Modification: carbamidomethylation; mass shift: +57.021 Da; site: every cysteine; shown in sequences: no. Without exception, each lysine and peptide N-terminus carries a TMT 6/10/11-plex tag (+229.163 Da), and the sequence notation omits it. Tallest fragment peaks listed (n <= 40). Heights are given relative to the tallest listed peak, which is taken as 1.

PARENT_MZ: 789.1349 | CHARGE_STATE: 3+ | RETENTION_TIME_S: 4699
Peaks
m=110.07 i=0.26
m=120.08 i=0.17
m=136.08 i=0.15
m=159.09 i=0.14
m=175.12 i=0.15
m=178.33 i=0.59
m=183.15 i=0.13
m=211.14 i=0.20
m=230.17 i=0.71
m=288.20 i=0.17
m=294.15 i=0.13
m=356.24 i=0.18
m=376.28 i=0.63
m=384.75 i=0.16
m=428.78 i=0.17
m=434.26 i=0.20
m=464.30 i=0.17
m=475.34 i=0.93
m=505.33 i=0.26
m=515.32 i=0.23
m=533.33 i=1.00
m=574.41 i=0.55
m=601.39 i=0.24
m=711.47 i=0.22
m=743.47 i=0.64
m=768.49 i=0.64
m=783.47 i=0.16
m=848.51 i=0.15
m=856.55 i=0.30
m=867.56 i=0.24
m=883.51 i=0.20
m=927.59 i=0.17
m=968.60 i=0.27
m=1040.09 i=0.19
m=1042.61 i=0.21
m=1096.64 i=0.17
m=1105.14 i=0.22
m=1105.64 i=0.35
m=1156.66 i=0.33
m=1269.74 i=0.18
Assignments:
ion	m/z
y1+ +K	376.28
y2+ +V	475.34
y3+ +V	574.41
y4+ +H	711.47
y4++	356.24
y5+ +G	768.49
y5++	384.75
y6+ +V	867.56
y7+ +T	968.60
b2+ +FG	434.26
b3+ +V	533.33
b5+ +PI	743.47
b6+ +I	856.55
b7+ +A	927.59
b8+ +D	1042.61
b10+ +GG	1156.66
b11+ +I	1269.74
b3-H2O+	515.32
a3+	505.33
precursor-NH3+++	783.47
PI-CO internal	183.15
PI internal	211.14
VGH internal	294.15
Imm-H	110.07
Imm-F	120.08
whole tag	230.17
Match: FGVPIIADGGIQTVGHVVK (prob. 0.99)
Mods: only the fixed ones; Chemical formula: C104[13C]8H183N25[15N]2O28; Precursor error: -4.5 ppm; Matched intensity: 75%; Backbone bonds with an ion: 15 of 18; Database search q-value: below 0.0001; Protein match: Inosine-5'-monophosphate dehydrogenase 1 (IMPDH1, P20839); Residues: 357-375; Precursor neutral mass: 2364.383 Da

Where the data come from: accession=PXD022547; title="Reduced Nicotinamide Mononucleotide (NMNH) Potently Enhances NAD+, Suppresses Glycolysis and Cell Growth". The specimen is from Homo sapiens. Sample conditions: material: cultured cells. Proteins were proteolysed with trypsin. MS instrument: Orbitrap Fusion Lumos | fragmentation: HCD.